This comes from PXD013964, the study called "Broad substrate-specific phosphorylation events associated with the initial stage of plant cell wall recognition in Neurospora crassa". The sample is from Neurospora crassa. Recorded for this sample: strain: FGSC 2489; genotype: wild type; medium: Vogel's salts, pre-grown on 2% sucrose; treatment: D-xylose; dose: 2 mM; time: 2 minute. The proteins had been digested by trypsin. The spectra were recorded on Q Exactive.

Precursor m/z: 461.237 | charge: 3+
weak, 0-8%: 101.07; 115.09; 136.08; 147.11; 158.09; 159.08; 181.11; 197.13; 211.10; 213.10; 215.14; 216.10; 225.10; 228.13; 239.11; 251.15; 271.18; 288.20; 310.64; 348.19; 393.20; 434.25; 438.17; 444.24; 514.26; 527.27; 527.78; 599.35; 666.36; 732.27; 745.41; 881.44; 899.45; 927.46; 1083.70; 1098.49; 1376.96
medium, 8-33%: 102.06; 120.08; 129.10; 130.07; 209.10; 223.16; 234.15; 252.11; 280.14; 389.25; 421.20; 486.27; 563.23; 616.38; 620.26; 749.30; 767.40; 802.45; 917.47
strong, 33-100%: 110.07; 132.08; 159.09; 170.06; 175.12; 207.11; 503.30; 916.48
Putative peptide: WAAHNGEINTLR (confidence 99%)
Modified residues: none; Chemical formula: C60H92N20O18; Calculated monoisotopic mass: 1380.6898 Da; Share of listed intensity explained: 59%; Bonds covered: 9 of 11; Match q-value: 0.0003; Source protein: Glutamate synthase [NADH] (en(am)-2, V5IN94); Neutral mass: 1380.689 Da
Ions assigned:
mz,ion
175.12,y1
288.20,y2
389.25,y3
503.30,y4
616.38,y5
745.41,y6
802.45,y7
916.48,y8
527.27,y9²⁺
158.09,y1-NH3
271.18,y2-NH3
486.27,y4-NH3
599.35,y5-NH3
393.20,y7-NH3²⁺
899.45,y8-NH3
563.23,b5-NH3
620.26,b6-NH3
310.64,b6-NH3²⁺
749.30,b7-NH3
181.11,int. AH-CO
197.13,int. TL-H2O
209.10,int. AH
215.14,int. TL
216.10,int. NT
228.13,int. IN
252.11,int. HN
280.14,int. AAH
438.17,int. HNGE
102.06,E immonium
110.07,H immonium
159.09,W immonium
527.78,y9²⁺ iso1